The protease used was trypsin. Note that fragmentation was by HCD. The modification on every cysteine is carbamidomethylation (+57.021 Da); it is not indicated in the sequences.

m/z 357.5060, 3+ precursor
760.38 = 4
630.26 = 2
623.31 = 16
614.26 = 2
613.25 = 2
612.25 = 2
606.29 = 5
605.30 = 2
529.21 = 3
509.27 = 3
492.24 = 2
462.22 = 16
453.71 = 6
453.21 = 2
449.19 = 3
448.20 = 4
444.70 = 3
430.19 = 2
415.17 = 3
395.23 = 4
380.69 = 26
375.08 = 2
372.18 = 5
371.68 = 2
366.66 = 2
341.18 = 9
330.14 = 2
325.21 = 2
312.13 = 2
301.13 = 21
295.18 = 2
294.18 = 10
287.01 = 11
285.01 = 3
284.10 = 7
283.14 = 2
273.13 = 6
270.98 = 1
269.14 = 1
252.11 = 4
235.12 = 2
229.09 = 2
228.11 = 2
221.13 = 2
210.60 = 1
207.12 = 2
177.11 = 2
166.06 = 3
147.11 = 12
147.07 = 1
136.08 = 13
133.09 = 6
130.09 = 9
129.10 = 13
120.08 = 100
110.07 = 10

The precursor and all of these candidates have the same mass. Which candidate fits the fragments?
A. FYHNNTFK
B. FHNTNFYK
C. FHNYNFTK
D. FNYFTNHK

A

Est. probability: 99%
Explained peaks: 110.07 imm H, 120.08 imm F, 129.10 y(1)-H2O, 130.09 y(1)-NH3, 136.08 imm Y, 147.11 y(1), 229.09 int(NN), 252.11 int(HN), 273.13 int(YH-CO), 283.14 a(2), 294.18 y(2), 301.13 int(YH), 312.13 int(NNT-H2O), 330.14 int(NNT), 371.68 y(6)-H2O^2, 372.18 y(6)-NH3^2, 380.69 y(6)^2, 395.23 y(3), 415.17 int(YHN), 430.19 b(3)-H2O, 448.20 b(3), 453.21 y(7)-H2O^2, 453.71 y(7)-NH3^2, 462.22 y(7)^2, 492.24 y(4)-NH3, 509.27 y(4), 529.21 int(YHNN), 605.30 y(5)-H2O, 606.29 y(5)-NH3, 623.31 y(5), 760.38 y(6)